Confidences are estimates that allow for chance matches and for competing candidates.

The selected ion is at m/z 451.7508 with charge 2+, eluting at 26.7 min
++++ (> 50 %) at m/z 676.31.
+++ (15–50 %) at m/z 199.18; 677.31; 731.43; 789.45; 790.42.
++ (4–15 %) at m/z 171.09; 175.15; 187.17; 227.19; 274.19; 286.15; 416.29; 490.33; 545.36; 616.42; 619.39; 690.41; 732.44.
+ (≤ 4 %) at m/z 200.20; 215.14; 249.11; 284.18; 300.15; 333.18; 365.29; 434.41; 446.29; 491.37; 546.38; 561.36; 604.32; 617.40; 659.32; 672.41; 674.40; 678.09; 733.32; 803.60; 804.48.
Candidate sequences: {"ILGESEVR": "99%"}
Mods: none | Molecular formula: C38H67N11O14 | Calculated mass: 901.4869 Da | Bonds covered: 6 of 7 | Observed mass: 901.487 Da | Residues the ladder does not order: S5-E6
Ions assigned:
175.15: y1
199.18: a2
227.19: b2
274.19: y2
284.18: b3
490.33: y4
491.37: y4+i
619.39: y5
659.32: y6-NH3
676.31: y6
677.31: y6+i
789.45: y7

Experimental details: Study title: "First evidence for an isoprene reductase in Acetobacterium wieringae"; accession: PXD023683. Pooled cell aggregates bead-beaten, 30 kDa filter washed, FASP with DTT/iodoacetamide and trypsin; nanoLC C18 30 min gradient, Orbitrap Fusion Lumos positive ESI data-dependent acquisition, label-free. Sample details: organism: enrichment culture (Acetobacterium wieringae and Comamonas sp.); material: cells; medium: H2/bicarbonate minimal medium; treatment: isoprene; time: 10 days. Protein digestion was performed with trypsin. The mass spectrometer used was Orbitrap Fusion Lumos, with HCD as the fragmentation method. MS2 resolution: low (0.5 m/z tolerance).